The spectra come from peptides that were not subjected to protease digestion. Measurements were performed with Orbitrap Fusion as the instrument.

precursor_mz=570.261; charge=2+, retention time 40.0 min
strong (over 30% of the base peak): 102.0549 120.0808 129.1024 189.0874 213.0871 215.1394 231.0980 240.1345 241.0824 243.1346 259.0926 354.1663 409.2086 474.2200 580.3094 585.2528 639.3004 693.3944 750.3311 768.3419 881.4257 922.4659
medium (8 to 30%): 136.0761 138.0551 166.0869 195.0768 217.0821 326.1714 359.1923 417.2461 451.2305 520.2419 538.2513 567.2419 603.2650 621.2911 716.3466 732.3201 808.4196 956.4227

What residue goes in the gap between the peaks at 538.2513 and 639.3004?
Between the peaks lies a gap of 101.0491, matching threonine (T), for which the residue mass is 101.0477.

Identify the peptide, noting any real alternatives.
1. EELETEKDF (99%)

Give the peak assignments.
* 231.10 = a2
* 409.21 = y3
* 639.30 = y5
* 259.09 = b2
* 241.08 = b2-18
* 243.13 = internal-EL
* 881.43 = y7
* 474.22 = internal-TEKD
* 768.34 = y6
* 750.33 = y6-18
* 120.08 = imm(F)
* 102.05 = a1
* 354.17 = b3-18
* 215.14 = internal-EL-28
* 166.09 = y1
* 538.25 = y4
* 520.24 = y4-18
* 956.42 = b8-18
* 621.29 = y5-18
* 359.19 = internal-TEK
Likely co-fragmented peptide: SENDLYLER [z=2] - b2 217.08, y3 417.25, y4 580.31, y5 693.39, y6 808.42, y7 922.47